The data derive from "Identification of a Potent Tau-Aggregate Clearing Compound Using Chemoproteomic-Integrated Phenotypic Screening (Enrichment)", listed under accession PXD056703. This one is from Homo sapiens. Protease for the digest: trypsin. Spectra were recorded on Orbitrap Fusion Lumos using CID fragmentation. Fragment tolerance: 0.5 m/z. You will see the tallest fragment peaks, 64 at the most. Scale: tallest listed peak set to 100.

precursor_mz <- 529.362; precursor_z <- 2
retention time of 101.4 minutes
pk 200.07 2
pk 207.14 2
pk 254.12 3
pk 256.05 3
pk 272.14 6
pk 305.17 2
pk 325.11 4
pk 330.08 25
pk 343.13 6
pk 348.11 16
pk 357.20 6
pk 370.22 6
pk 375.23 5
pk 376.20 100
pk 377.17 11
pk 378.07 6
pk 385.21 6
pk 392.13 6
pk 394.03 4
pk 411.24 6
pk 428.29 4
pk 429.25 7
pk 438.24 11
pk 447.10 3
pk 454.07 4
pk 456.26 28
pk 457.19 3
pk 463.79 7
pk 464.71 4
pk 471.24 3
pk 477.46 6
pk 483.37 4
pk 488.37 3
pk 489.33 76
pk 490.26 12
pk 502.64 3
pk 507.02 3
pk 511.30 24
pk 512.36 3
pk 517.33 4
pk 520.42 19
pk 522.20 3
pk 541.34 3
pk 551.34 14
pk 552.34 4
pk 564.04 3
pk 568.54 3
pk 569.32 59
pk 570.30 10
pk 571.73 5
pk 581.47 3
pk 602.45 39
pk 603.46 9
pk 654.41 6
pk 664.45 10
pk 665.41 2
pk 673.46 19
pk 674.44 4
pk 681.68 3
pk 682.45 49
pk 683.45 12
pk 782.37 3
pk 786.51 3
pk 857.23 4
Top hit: ISALALLK(tmt)
Confidence: confident
Modified residues: a TMT 6/10/11-plex tag on K8
Formula: C47[13C]4H93N10[15N]O12
Bonds covered: 5 of 7
Precursor neutral mass: 1056.709 Da
Matched peaks: 254.12 [b3-H2O]; 272.14 [b3]; 357.20 [a4]; 376.20 [y1]; 377.17 [y1 iso1]; 385.21 [b4]; 428.29 [a5]; 438.24 [b5-H2O]; 456.26 [b5]; 457.19 [b5 iso1]; 489.33 [y2]; 490.26 [y2 iso1]; 520.42 [prec-H2O++]; 541.34 [a6]; 551.34 [b6-H2O]; 552.34 [b6-H2O iso1]; 569.32 [b6]; 570.30 [b6 iso1]; 602.45 [y3]; 603.46 [y3 iso1]; 654.41 [a7]; 664.45 [b7-H2O]; 665.41 [b7-H2O iso1]; 673.46 [y4]; 674.44 [y4 iso1]; 682.45 [b7]; 683.45 [b7 iso1]; 786.51 [y5]